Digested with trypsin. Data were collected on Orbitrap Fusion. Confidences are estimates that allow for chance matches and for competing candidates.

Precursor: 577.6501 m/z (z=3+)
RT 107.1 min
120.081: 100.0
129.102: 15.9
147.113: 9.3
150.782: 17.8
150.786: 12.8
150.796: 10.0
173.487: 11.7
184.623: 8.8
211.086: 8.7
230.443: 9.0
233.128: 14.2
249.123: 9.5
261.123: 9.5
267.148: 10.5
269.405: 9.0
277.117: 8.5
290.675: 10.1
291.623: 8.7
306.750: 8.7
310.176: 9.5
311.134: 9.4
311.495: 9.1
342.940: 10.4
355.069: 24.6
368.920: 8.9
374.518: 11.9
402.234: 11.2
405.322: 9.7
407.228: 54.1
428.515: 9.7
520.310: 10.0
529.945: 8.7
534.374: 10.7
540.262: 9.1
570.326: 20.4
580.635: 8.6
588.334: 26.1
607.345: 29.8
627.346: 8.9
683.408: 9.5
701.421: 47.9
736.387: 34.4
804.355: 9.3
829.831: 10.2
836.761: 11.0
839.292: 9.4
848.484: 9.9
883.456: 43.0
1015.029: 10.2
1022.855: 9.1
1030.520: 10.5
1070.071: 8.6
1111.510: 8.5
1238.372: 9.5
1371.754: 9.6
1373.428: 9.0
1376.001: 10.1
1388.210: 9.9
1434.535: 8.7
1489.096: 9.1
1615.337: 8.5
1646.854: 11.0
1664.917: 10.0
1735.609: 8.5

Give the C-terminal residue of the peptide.
K, that is, lysine.

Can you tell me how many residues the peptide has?
Peptide length = 15 residues.

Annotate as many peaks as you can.
147.113 -> y1 +K | 310.176 -> y2 +Y | 407.228 -> y3 +P | 520.310 -> y4 +L | 607.345 -> y5 +S | 736.387 -> y6 +E | 883.456 -> y7 +F | 1030.520 -> y8 +F | 588.334 -> b6 | 701.421 -> b7 +I | 848.484 -> b8 +F | 129.102 -> y1-H2O | 570.326 -> b6-H2O | 683.408 -> b7-H2O | 233.128 -> int. PY-CO | 249.123 -> int. FE-CO | 261.123 -> int. PY | 277.117 -> int. FE | 120.081 -> immonium F

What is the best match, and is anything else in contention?
KISATSIFFESLPYK
Probability: 0.99

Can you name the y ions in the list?
y1, y2, y3, y4, y5, y6, y7 and y8.

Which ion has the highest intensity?
m/z 120.081 is assigned as immonium F, that is, the immonium ion of phenylalanine.

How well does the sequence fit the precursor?
Computed m/z 577.6503, giving -0.3 ppm error.